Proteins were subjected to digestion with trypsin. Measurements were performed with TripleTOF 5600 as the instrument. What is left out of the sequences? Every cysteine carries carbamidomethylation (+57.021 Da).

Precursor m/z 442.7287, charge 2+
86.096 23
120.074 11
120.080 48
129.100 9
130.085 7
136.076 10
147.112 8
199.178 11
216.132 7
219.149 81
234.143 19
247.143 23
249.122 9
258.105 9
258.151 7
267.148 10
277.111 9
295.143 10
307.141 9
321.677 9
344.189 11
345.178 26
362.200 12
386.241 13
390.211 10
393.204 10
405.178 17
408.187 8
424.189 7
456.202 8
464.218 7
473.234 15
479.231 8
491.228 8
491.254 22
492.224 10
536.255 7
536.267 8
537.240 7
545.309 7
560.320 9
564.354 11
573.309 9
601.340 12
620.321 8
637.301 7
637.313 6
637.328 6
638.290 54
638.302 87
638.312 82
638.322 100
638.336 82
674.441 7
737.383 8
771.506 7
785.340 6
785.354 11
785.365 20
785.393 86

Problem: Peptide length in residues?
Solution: Number of residues: 7.

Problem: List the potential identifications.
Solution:
1. VFFEQSK, high, 99%

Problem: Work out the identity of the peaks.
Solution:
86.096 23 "?"
120.074 11 "?"
120.080 48 "immonium F"
129.100 9 "?"
130.085 7 "y_1-NH3"
136.076 10 "?"
147.112 8 "y_1"
199.178 11 "?"
216.132 7 "y_2-H2O"
219.149 81 "a_2"
234.143 19 "y_2"
247.143 23 "b_2"
249.122 9 "?"
258.105 9 "?"
258.151 7 "?"
267.148 10 "?"
277.111 9 "?"
295.143 10 "?"
307.141 9 "?"
321.677 9 "?"
344.189 11 "y_3-H2O"
345.178 26 "y_3-NH3"
362.200 12 "y_3"
386.241 13 "?"
390.211 10 "?"
393.204 10 "?"
405.178 17 "internal FEQ"
408.187 8 "?"
424.189 7 "?"
456.202 8 "?"
464.218 7 "?"
473.234 15 "y_4-H2O"
479.231 8 "?"
491.228 8 "?"
491.254 22 "y_4"
492.224 10 "?"
536.255 7 "?"
536.267 8 "?"
537.240 7 "?"
545.309 7 "?"
560.320 9 "?"
564.354 11 "?"
573.309 9 "?"
601.340 12 "?"
620.321 8 "?"
637.301 7 "?"
637.313 6 "?"
637.328 6 "?"
638.290 54 "?"
638.302 87 "?"
638.312 82 "y_5"
638.322 100 "?"
638.336 82 "?"
674.441 7 "?"
737.383 8 "?"
771.506 7 "?"
785.340 6 "?"
785.354 11 "?"
785.365 20 "?"
785.393 86 "y_6"

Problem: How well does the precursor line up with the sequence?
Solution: Expected m/z 442.7293; deviation -1.3 ppm.